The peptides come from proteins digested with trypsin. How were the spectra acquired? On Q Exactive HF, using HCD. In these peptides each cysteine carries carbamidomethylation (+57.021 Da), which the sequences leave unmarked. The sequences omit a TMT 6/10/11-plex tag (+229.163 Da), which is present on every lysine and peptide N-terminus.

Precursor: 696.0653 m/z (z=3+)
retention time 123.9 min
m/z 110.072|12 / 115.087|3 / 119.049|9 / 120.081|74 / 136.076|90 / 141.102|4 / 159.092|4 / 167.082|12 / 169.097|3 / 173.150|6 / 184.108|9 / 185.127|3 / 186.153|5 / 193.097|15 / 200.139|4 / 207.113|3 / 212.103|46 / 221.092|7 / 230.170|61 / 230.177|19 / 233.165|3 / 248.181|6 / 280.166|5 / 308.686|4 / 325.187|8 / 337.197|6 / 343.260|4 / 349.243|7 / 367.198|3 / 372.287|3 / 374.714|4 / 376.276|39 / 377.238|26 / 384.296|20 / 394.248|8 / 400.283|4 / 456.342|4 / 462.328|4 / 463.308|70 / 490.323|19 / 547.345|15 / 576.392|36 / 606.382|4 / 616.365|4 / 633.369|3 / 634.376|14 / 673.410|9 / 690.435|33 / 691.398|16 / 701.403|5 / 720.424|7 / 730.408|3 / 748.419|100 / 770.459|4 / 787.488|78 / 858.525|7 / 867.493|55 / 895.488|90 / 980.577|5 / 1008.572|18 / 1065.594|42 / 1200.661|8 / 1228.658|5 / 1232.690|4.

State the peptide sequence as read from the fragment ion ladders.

In neutral form, the 3+ precursor at m/z 696.0653 has a mass of 2085.174 Da.

y ladder as read from the C-terminus, with water plus a proton (19.018) as the base:
y1 376.276: +357.258 = K(+229.16)
y2 463.308: +87.032 = S
y3 576.392: +113.084 = L/I
y4 690.435: +114.043 = N
y5 787.488: +97.053 = P
y6 858.525: +71.037 = A
Step from the last y ion to MH+: 1227.66 = a gap (residues unknown)

b ions, from the N-terminus, starting at a proton (1.007):
b1 377.238: +376.231 = F with the terminal +229.16
b2 490.323: +113.085 = L/I
b3 547.345: +57.022 = G
b4 634.376: +87.031 = S
b5 691.398: +57.022 = G
b6 748.419: +57.021 = G
b7 895.488: +147.069 = F
b8 1008.572: +113.084 = L/I
b9 1065.594: +57.022 = G
b10 1228.658: +163.064 = Y

The peptide comes out as FLGSGGFIGYAPNLSK, calculated mass 2085.166 Da. The steps do not tell L from I, so the letters chosen there are not shown by the ladders.

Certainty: confident
What each peak is: 376.276 [y1]; 463.308 [y2]; 576.392 [y3]; 690.435 [y4]; 787.488 [y5]; 394.248 [y5^2+]; 858.525 [y6]; 377.238 [b1]; 490.323 [b2]; 547.345 [b3]; 634.376 [b4]; 691.398 [b5]; 748.419 [b6]; 895.488 [b7]; 1008.572 [b8]; 1065.594 [b9]; 1228.658 [b10]; 673.410 [y4-NH3]; 770.459 [y5-NH3]; 616.365 [b4-H2O]; 730.408 [b6-H2O]; 349.243 [a1]; 462.328 [a2]; 606.382 [a4]; 720.424 [a6]; 867.493 [a7]; 980.577 [a8]; 1200.661 [a10]; 141.102 [int. AP-CO]; 169.097 [int. AP]; 184.108 [int. PN-CO]; 193.097 [int. GY-CO]; 212.103 [int. PN]; 221.092 [int. GY]; 325.187 [int. PNL]; 120.081 [immonium F]; 136.076 [immonium Y]; 230.170 [cleaved tag]